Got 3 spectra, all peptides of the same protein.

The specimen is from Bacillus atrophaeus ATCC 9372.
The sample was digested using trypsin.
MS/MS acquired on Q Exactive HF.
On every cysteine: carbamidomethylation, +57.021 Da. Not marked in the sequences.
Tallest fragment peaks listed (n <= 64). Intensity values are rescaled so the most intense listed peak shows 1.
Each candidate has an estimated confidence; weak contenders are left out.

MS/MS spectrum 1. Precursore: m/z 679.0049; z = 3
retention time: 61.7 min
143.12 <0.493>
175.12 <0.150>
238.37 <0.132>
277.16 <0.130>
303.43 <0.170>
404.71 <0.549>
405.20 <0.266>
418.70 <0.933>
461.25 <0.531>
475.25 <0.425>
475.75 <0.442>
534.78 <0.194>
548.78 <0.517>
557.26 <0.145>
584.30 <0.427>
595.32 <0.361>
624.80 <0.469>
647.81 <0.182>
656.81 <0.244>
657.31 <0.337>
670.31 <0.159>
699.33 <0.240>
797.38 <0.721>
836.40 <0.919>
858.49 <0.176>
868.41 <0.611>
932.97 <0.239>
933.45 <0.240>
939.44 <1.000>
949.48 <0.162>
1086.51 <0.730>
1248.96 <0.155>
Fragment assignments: y9 at 939.44 | b7^2 at 418.70 | b7 at 836.40 | y10 at 1086.51 | y7 at 797.38 | y8 at 868.41 | b9^2 at 548.78 | a2 at 143.12 | b8^2 13C at 475.75 | b10^2 at 584.30 | b8^2 at 475.25 | y5 at 595.32 | b6 at 699.33 | b8 at 949.48 | y1 at 175.12
Possible sequences:
- AVQERDHLFAASDTTAFR | 0.99

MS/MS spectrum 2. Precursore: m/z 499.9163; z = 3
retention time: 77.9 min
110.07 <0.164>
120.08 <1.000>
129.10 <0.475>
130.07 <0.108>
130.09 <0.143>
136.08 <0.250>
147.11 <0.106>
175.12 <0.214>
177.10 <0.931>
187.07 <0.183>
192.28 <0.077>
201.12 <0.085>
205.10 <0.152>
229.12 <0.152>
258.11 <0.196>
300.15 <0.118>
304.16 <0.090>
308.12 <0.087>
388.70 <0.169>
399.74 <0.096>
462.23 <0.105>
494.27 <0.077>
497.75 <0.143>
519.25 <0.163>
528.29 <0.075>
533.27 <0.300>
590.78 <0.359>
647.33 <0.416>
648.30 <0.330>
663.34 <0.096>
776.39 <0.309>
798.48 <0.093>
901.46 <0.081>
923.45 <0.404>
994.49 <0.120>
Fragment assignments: Imm-F at 120.08 | a2 at 177.10 | y11^2 at 647.33 | y7 at 923.45 | y10^2 at 590.78 | y5 at 648.30 | y6 at 776.39 | y9^2 at 533.27 | y1 at 175.12 | internal DAA at 258.11 | internal DA at 187.07 | y6^2 at 388.70 | y4 at 519.25 | b2 at 205.10 | internal ID at 229.12 | y8^2 at 497.75 | y8 at 994.49 | internal IDA at 300.15 | y7^2 at 462.23 | y2 at 304.16 | internal ID-28 at 201.12
Possible sequences:
- GFIDAAFKETNER | 0.99

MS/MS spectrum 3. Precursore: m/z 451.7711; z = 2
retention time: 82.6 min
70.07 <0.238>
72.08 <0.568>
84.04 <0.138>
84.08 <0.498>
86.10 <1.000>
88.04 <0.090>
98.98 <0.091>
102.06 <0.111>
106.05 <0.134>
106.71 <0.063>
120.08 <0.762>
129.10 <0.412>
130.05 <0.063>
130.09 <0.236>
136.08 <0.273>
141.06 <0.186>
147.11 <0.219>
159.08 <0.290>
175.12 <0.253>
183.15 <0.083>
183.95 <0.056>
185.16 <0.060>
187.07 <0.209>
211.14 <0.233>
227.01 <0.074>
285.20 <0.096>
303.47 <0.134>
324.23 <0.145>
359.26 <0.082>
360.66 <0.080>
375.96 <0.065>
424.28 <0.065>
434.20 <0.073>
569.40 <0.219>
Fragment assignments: Imm-L/I at 86.10 | Imm-F at 120.08 | Imm-V at 72.08 | Imm-K-17 at 84.08 | y1-18 at 129.10 | a2 at 159.08 | Imm-P at 70.07 | y1-17 at 130.09 | internal PI at 211.14 | y1 at 147.11 | y5 at 569.40 | b2 at 187.07 | internal PII at 324.23 | Imm-E-18 at 84.04 | Imm-E at 102.06 | y5^2 at 285.20 | internal PI-28 at 183.15 | y3 at 359.26
Possible sequences:
- GEFPIIVK | 0.85

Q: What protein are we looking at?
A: Methyltransferase (BATR1942_17120, A0ABM5M2P1).

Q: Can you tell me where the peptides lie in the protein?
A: AVQERDHLFAASDTTAFR (85-102), GEFPIIVK (177-184), GFIDAAFKETNER (350-362).

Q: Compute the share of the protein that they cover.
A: The coverage comes to 39 of 395 residues, or 10%.